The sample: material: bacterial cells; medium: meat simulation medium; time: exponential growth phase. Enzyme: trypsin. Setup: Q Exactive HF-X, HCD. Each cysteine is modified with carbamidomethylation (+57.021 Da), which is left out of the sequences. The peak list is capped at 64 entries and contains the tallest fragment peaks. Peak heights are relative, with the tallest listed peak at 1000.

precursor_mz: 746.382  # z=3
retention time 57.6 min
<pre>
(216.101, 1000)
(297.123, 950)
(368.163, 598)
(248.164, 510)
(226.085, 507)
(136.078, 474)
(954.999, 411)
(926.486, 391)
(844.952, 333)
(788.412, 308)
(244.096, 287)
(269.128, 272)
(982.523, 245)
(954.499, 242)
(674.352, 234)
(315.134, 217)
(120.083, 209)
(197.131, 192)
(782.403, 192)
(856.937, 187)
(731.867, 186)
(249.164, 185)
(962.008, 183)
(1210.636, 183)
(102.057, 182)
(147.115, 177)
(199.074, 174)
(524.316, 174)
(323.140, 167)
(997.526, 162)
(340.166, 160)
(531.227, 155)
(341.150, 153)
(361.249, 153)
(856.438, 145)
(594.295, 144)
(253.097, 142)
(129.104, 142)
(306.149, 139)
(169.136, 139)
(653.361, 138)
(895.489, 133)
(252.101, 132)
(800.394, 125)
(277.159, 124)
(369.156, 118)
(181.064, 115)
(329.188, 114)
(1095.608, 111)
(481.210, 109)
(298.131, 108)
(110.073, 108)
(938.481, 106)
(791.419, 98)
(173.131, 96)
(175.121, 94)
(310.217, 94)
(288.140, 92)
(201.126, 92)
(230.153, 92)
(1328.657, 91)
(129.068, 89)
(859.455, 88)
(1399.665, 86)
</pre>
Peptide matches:
* ENAAYIIDHDLSLEEYITK - 0.99
Modifications: none
Molecular formula: C100H153N23O35
Calculated monoisotopic mass: 2236.0899 Da
Explained intensity: 69%
Bonds covered: 17 of 18
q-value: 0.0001
Measured neutral mass: 2236.124 Da
Residues the ladder does not order: E1-N2
Annotated peaks: y1 147.115 | y2 248.164 | y3 361.249 | y4 524.316 | y5 653.361 | y6 782.403 | y7 895.489 | y8 982.523 | y9 1095.608 | y10 1210.636 | y11²⁺ 674.352 | y12²⁺ 731.867 | y13²⁺ 788.412 | y14²⁺ 844.952 | y15²⁺ 926.486 | y16²⁺ 962.008 | y17²⁺ 997.526 | b2 244.096 | b3 315.134 | y1-H2O 129.104 | y2-H2O 230.153 | b2-H2O 226.085 | b3-H2O 297.123 | b4-H2O 368.163 | b5-H2O 531.227 | a1 102.057 | a2 216.101 | internal LS-CO 173.131 | internal LS 201.126 | internal YI-CO 249.164 | internal DH 253.097 | internal YI 277.159 | internal AAY 306.149 | internal IDHD 481.210 | Imm-H 110.073 | Imm-Y 136.078